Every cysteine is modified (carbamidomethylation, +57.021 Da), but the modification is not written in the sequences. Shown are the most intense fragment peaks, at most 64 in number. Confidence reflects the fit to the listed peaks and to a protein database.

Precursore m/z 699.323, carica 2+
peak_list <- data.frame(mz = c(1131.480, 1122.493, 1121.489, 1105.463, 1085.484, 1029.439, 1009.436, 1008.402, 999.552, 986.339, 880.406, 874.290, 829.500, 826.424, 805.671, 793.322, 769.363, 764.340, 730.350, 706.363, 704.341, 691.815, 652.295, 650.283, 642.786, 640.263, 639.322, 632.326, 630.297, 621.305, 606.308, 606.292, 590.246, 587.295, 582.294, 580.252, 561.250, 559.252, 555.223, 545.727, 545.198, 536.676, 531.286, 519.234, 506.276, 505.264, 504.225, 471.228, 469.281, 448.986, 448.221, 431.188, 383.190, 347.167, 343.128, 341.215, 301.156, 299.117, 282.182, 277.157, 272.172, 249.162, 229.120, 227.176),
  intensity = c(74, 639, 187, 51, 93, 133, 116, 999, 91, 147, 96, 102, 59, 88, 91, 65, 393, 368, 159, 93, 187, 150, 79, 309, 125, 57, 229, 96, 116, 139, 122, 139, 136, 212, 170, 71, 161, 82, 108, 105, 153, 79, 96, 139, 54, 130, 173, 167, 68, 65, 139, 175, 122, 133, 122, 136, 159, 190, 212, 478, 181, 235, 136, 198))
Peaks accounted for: y3+ at 347.167; y4+ at 448.221; y6+ at 650.283; y7+ at 764.340; y9+ at 1008.402; y10+ at 1121.489; y10++ at 561.250; y11++ at 642.786; b2+ at 277.157; b4+ at 505.264; y4-NH3+ at 431.188; b6-H2O+ at 730.350; a2+ at 249.162
Rank 1: IYIDENAMTGDR (99%)
PTMs: none; Formula: C58H92N16O22S; Monoisotopic mass: 1396.6293 Da; Matched intensity: 34%; Protein: PII-like signaling protein (CCNA_02810, A0A0H3CD59); Location: 11-22; Protein's organism: Caulobacter vibrioides; Order not fixed by the main ion series: A7-M8, G10-R12

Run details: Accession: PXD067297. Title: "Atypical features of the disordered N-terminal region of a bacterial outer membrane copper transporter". Source organism: Caulobacter vibrioides NA1000. Recorded for this sample: strain: NA1000; medium: PYE. The protease used was trypsin. Tandem mass spectra were obtained on timsTOF Pro.